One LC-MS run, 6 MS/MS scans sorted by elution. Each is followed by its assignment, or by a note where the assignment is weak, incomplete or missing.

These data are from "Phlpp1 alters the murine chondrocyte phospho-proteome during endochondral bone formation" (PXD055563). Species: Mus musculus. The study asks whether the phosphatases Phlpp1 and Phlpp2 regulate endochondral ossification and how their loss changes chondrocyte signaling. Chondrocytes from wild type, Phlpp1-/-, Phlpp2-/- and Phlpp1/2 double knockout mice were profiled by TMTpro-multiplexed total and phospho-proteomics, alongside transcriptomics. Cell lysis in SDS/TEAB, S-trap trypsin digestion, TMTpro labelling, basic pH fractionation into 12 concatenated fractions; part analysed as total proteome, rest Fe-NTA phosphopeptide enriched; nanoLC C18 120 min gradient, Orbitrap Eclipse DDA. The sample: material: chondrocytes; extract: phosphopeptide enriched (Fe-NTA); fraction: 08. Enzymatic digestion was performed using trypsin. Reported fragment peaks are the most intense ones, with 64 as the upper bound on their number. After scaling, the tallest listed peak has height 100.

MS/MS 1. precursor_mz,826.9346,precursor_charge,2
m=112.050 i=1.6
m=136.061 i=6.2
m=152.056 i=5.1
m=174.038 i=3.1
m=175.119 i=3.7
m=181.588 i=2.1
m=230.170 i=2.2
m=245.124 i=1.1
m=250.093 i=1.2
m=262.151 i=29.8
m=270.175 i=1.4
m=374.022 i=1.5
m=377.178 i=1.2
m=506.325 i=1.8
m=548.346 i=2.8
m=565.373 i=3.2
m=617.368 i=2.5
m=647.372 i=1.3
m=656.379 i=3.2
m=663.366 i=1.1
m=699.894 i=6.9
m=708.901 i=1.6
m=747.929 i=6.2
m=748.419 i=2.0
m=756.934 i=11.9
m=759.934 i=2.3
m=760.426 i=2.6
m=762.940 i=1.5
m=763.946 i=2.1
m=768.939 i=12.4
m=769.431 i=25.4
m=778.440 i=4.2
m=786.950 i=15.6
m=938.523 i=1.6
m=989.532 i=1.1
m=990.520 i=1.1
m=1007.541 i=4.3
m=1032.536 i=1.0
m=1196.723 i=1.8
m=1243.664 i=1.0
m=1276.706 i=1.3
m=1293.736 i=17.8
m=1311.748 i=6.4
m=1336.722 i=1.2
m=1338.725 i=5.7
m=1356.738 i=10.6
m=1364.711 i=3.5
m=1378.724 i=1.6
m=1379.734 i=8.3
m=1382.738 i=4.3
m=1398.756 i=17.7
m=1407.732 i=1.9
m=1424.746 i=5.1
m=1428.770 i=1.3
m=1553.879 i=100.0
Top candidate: [TMTpro]-SRS[Phospho]K[TMTpro]EDSR [98%]
Elemental formula: C52[13C]14H116N17[15N]4O25P
Intensity explained: 18%
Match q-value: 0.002
Organism: Mus musculus
Fragment annotation:
175.12 → y1
245.12 → y2-17
262.15 → y2
377.18 → y3
548.35 → b2
617.37 → b3-98
647.37 → b6-98^2
938.52 → y5
1007.54 → y6-98
1293.74 → b6-98

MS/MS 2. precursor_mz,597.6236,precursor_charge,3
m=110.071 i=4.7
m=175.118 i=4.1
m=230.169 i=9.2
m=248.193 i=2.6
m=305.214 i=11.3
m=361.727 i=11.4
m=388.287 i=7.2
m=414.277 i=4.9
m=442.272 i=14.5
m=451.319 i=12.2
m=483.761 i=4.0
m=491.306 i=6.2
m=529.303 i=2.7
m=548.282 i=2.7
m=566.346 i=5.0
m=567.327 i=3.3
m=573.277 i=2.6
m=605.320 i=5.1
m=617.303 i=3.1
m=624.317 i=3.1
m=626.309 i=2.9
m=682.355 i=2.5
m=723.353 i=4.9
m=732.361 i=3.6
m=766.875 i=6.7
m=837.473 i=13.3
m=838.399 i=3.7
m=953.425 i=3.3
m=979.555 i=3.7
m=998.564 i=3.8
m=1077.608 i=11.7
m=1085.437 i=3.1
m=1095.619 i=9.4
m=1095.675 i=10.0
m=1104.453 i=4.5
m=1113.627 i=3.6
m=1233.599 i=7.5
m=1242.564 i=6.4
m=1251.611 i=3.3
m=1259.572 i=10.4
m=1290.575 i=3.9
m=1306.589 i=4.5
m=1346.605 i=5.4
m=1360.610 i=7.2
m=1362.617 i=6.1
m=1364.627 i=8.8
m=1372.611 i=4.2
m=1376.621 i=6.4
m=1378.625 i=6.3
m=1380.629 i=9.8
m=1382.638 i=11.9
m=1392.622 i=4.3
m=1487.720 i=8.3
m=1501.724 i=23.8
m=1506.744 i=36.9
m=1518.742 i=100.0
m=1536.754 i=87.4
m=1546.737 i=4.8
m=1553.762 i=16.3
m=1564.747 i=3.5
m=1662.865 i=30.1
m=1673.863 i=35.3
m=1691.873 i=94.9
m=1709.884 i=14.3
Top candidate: [TMTpro]-HSS[Phospho]EEDRDK[TMTpro] [85%]
Elemental formula: C58[13C]14H118N17[15N]4O29P
Intensity explained: 13%
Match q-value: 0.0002
Fragment annotation:
110.07 → immonium H
305.21 → whole tag
361.73 → y3^2
414.28 → a1
442.27 → b1
451.32 → y1
483.76 → y5^2
529.30 → b2
548.28 → y6^2
566.35 → y2
626.31 → y8-98^2
837.47 → y4
1242.56 → b8-98
1251.61 → y8-98

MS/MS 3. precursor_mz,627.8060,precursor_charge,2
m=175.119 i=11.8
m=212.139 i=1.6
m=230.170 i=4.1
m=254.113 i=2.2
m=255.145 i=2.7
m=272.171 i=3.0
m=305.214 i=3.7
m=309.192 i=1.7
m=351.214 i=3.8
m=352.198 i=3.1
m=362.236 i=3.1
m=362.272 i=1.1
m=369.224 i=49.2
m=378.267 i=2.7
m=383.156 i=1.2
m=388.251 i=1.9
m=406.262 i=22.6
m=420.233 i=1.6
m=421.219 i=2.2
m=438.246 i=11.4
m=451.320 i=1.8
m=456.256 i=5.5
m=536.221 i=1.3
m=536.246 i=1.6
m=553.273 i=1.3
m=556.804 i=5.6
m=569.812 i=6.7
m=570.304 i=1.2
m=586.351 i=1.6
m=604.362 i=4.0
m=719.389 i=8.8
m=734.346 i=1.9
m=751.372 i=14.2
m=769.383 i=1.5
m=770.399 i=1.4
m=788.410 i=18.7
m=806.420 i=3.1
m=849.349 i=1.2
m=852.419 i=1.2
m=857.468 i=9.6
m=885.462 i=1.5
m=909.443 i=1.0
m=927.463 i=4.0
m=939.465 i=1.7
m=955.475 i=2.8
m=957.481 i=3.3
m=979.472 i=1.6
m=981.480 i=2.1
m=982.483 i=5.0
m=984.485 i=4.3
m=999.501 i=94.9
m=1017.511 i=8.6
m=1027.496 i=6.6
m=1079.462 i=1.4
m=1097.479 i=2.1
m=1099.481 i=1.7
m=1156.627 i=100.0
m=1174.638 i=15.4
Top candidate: [TMTpro]-TPTDS[Phospho]PPR [99%]
Elemental formula: C44[13C]7H85N12[15N]2O20P
Intensity explained: 34%
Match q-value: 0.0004
Organism: Mus musculus
Fragment annotation:
175.12 → y1
255.15 → y2-17
272.17 → y2
305.21 → whole tag
351.21 → y3-18
352.20 → y3-17
369.22 → y3
378.27 → a1
406.26 → b1
438.25 → y4-98
536.22 → y4
553.27 → y5-98
586.35 → b3-18
604.36 → b3
719.39 → b4
751.37 → y7-98
788.41 → b5-98
849.35 → y7
885.46 → b6-98

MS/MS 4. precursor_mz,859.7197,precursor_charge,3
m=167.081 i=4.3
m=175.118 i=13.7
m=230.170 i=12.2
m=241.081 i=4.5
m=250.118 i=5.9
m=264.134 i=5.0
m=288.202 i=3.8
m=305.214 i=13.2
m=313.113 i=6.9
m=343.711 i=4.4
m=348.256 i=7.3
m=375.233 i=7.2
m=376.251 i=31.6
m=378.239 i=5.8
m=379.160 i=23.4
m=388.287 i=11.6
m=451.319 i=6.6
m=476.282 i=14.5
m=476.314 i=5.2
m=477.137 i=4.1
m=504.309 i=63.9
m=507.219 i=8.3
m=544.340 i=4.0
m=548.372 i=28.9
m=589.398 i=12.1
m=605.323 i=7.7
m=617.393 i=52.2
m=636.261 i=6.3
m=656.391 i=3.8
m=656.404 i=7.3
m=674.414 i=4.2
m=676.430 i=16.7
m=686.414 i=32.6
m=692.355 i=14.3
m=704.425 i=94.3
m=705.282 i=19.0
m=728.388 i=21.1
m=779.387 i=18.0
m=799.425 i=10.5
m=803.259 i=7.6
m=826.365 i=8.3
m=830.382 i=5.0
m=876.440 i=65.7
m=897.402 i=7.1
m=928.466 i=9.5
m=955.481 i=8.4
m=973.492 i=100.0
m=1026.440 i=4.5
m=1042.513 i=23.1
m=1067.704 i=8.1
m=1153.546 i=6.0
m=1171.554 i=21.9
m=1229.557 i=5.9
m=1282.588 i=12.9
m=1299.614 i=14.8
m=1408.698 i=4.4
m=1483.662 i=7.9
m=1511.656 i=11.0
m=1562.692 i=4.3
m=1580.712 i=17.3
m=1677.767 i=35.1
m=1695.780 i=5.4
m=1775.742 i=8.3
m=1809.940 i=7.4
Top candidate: [TMTpro]-AQLSPPS[Phospho]DQES[Phospho]PPSSETSIR [60%] / [TMTpro]-AQLS[Phospho]PPSDQES[Phospho]PPSSETSIR [35%]
The fragments leave the site open.
Organism: Mus musculus
Fragment annotation under the best match:
175.12 → y1
288.20 → y2
305.21 → whole tag
348.26 → a1
375.23 → y3
376.25 → b1
476.28 → y4
476.31 → a2
477.14 → int(PPS[Phospho]D)
504.31 → b2
589.40 → a3
605.32 → y5
617.39 → b3
676.43 → a4
686.41 → b4-18
692.36 → y6
704.43 → b4
779.39 → y7
876.44 → y8
955.48 → y9-18
973.49 → y9
1042.51 → y10-98
1171.55 → y11-98
1299.61 → y12-98
1775.74 → y16-98

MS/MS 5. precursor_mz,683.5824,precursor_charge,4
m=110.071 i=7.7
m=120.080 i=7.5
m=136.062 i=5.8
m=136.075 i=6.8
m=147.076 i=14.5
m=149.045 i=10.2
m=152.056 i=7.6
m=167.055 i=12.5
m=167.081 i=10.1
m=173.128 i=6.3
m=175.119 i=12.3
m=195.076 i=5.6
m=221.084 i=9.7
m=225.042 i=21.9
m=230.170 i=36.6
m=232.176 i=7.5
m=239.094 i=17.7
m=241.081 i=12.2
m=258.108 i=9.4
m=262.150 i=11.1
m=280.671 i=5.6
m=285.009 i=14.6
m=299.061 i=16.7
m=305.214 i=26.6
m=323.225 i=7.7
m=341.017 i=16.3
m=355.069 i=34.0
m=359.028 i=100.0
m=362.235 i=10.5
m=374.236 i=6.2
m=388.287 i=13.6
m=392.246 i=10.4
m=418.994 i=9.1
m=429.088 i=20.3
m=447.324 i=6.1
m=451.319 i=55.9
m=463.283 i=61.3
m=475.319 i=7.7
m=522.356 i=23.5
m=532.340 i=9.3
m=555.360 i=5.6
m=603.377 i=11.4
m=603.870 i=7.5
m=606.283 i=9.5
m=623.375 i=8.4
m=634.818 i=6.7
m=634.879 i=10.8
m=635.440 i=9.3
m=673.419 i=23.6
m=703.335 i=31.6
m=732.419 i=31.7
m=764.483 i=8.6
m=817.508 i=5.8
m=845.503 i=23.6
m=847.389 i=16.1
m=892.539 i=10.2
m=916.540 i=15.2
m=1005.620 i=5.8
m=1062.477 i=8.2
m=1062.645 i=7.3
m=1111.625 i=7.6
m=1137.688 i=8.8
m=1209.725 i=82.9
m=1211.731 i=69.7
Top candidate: [TMTpro]-SAPLQS[Phospho]LTTSPTTSQGSPGTGESR [50%] / [TMTpro]-SAPLQSLTTS[Phospho]PTTSQGSPGTGESR [25%] / [TMTpro]-SAPLQSLT[Phospho]TSPTTSQGSPGTGESR [5%]
The fragments leave the site open.
Fragment annotation under the best match:
175.12 → y1
262.15 → y2
305.21 → whole tag
392.25 → b1
463.28 → b2
532.34 → a3
606.28 → y6
673.42 → b4
703.34 → y7
847.39 → y9
1062.48 → y11
Another precursor seems to contribute: [TMTpro]-GLGAEIAK[TMTpro], 2+, precursor 683.93. Ions: y1 451.32, b2 475.32, y2 522.36, b4 603.38, y3 635.44, b5 732.42, y4 764.48, b6 845.50, y6 892.54, b7 916.54, y7 1005.62

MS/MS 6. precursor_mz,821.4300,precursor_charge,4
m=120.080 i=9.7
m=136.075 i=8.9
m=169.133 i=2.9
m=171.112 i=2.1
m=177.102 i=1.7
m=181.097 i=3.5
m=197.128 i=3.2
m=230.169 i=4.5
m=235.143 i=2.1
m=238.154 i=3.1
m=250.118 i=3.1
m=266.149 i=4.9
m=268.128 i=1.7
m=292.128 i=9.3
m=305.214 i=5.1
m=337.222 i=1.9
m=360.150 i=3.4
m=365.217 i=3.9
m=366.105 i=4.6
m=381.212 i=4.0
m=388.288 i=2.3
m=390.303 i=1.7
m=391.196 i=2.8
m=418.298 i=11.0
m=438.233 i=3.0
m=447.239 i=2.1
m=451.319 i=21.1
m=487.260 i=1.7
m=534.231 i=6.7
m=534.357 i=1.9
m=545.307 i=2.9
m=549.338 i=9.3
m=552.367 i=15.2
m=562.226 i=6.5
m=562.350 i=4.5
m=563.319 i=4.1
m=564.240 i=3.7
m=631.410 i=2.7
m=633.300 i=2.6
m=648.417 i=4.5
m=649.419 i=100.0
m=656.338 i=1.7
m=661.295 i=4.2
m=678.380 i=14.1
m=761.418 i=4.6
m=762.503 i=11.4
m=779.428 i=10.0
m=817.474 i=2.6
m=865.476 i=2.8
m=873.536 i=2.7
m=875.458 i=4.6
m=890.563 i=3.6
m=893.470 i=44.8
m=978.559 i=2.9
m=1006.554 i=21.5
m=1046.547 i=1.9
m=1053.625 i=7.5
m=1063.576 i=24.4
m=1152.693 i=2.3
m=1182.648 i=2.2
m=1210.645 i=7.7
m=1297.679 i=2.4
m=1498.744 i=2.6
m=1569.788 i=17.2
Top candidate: [TMTpro]-LMETNIGFSSNAPTS[Phospho]PVVYQLPTK[TMTpro] [85%] / [TMTpro]-LMETNIGFSSNAPT[Phospho]SPVVYQLPTK[TMTpro] [10%]
The fragments leave the site open.
Elemental formula: C132[13C]14H235N30[15N]4O46PS
Intensity explained: 84%
Organism: Mus musculus
Fragment annotation under the best match:
120.08 → immonium F
136.08 → immonium Y
169.13 → int(PV-28)
171.11 → int(IG)
197.13 → int(PV)
292.13 → int(YQ)
305.21 → whole tag
360.15 → int(SSNA)
366.11 → int(PTS[Phospho])
390.30 → a1
391.20 → int(VYQ)
418.30 → b1
451.32 → y1
534.36 → y2-18
549.34 → b2
552.37 → y2
562.23 → int(PTS[Phospho]PV)
631.41 → y3-18
649.42 → y3
661.30 → int(PTS[Phospho]PVV)
678.38 → b3
761.42 → b4-18
762.50 → y4
779.43 → b4
865.48 → a5
873.54 → y5-17
875.46 → b5-18
890.56 → y5
893.47 → b5
978.56 → a6
1006.55 → b6
1046.55 → b7-17
1053.63 → y6
1063.58 → b7
1152.69 → y7
1182.65 → a8
1210.65 → b8
1297.68 → b9
1498.74 → b11
1569.79 → b12